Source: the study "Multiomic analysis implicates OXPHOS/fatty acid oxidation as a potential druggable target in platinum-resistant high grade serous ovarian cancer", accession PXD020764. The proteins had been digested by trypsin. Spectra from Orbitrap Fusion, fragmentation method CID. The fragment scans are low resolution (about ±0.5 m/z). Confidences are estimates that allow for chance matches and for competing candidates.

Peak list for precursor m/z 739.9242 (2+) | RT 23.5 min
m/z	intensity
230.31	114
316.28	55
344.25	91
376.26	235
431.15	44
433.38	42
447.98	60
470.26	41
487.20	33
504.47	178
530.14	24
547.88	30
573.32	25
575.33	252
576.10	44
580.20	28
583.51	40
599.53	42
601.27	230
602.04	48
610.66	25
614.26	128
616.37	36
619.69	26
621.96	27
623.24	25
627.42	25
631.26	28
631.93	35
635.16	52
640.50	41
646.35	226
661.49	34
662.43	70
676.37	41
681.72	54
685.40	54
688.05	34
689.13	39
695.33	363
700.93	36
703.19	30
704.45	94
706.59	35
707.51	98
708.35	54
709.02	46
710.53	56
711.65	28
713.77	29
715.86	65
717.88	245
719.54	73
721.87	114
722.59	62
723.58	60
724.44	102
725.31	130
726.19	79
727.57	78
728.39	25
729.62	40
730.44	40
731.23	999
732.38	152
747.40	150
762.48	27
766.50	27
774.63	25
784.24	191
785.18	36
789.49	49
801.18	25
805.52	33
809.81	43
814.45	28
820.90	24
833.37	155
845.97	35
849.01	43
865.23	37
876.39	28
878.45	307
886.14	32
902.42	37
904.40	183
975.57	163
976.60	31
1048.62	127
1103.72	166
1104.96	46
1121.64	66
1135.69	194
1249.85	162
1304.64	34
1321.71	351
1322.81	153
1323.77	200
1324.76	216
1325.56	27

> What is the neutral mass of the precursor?
1477.834 Da. Working: subtract the proton mass 1.00728 from the m/z, then multiply by 2.

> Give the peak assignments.
376.26 y1
504.47 y2
575.33 y3
646.35 y4
747.40 y5
878.45 y6
1048.62 y7
1135.69 y8
344.25 b1
431.15 b2
601.27 b3
732.38 b4
833.37 b5
904.40 b6
975.57 b7
316.28 a1
573.32 a3
731.23 parent-H2O(2+)
976.60 b7+i

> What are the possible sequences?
{"[TMT6plex]-NSK[Acetyl]MTAAQK[TMT6plex]": "99%"}

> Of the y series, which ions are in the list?
y1, y2, y3, y4, y5, y6, y7 and y8.

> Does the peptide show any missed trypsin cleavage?
No.

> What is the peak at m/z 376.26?
Ion: y1. m/z: 376.26. Corresponds to the last residue (K), charge 1+.